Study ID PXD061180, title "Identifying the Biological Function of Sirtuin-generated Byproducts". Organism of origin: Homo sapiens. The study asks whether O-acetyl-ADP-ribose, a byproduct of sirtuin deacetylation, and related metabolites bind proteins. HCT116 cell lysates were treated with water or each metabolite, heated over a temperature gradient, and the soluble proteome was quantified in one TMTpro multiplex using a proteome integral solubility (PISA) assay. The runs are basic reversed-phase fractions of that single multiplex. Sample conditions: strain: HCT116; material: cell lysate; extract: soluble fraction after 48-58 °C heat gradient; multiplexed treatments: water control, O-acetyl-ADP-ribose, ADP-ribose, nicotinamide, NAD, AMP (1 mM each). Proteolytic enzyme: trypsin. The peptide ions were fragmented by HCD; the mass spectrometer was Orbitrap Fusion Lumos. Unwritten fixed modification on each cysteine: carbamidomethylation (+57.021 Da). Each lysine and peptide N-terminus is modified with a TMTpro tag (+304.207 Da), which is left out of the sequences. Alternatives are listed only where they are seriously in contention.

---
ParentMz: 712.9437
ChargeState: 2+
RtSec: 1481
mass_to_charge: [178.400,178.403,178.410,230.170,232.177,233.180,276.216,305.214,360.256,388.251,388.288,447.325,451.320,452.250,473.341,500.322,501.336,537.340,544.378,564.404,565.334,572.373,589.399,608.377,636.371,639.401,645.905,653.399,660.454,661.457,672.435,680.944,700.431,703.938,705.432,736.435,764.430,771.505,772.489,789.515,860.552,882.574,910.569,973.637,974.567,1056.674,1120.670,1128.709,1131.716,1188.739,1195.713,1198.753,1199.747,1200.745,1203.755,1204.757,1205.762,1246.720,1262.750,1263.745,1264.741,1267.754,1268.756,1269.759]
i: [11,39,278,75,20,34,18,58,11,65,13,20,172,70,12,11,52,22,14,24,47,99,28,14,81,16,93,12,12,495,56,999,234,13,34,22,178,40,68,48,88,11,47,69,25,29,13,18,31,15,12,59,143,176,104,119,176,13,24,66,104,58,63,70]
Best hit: M[+15.9949]LAQPLK (near certain, 99%)
Monoisotopic mass: 1423.8718 Da | Precursor mass error: +0.7 ppm | Explained intensity: 58% | Cleavages seen: 6 of 6 | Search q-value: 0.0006 | Protein: Serine hydroxymethyltransferase, cytosolic (SHMT1, P34896) | Organism: Homo sapiens | Precursor neutral mass: 1423.873 Da | Residues the ladder does not order: none
Labelled peaks: y1 = 451.320; y2 = 564.404; y3 = 661.457; y4 = 789.515; y5 = 860.552; y6 = 973.637; b1 = 452.250; b2 = 565.334; b3 = 636.371; b4 = 764.430; b6 = 974.567; y4-H2O = 771.505; y4-NH3 = 772.489; b2-CH4SO = 501.336; b3-CH4SO = 572.373; b4-CH4SO = 700.431; b6-CH4SO = 910.569; a2 = 537.340; a3 = 608.377; a4 = 736.435; p-CH4SO++ = 680.944; p-H2O++ = 703.938; intact tag = 305.214